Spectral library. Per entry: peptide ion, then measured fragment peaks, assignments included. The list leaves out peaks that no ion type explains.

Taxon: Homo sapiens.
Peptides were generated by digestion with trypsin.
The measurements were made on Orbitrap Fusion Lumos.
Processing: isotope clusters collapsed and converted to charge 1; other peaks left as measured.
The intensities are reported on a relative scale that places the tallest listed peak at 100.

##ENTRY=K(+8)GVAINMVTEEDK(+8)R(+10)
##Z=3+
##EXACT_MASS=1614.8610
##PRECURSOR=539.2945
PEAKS
185.127 : 12% [y1]
228.134 : 7% [GVA internal]
321.237 : 29% [y2]
398.203 : 8% [y6^2]
565.306 : 6% [y4]
591.371 : 43% [b6]
694.350 : 22% [y5]
705.391 : 9% [b7-NH3]
722.411 : 50% [b7]
777.384 : 9% [y6-H2O]
795.397 : 100% [y6]
821.478 : 5% [b8]
894.466 : 15% [y7]
1479.760 : 14% [y13]
1615.868 : 30% [precursor]
Conf.: firm

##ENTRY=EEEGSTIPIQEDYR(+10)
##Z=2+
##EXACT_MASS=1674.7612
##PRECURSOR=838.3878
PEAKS
187.071 : 2% [EG internal]
231.097 : 1% [a2]
241.082 : 5% [b2-H2O]
259.092 : 3% [b2]
348.190 : 7% [y2]
370.126 : 2% [b3-H2O]
427.147 : 5% [b4-H2O]
465.731 : 1% [y7^2]
615.225 : 2% [b6-H2O]
720.319 : 3% [y5]
833.410 : 1% [y6]
912.440 : 2% [y7-H2O]
930.457 : 100% [y7]
1043.542 : 10% [y8]
1144.589 : 9% [y9]
1288.639 : 6% [y11]
1417.685 : 3% [y12]
Conf.: firm

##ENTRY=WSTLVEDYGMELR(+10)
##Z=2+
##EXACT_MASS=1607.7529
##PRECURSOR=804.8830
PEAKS
159.092 : 28% [immonium W]
185.128 : 7% [y1]
187.144 : 8% [TL-CO internal]
197.129 : 6% [TL-H2O internal]
215.139 : 7% [TL internal]
274.119 : 6% [b2]
298.212 : 8% [y2]
357.156 : 27% [b3-H2O]
375.166 : 5% [b3]
470.242 : 6% [b4-H2O]
488.251 : 6% [b4]
615.317 : 9% [y5]
659.325 : 4% [y11-H2O^2]
778.379 : 35% [y6]
893.406 : 36% [y7]
1022.450 : 100% [y8]
1121.518 : 87% [y9]
1234.604 : 38% [y10]
1335.649 : 33% [y11]
1422.682 : 20% [y12]
Conf.: firm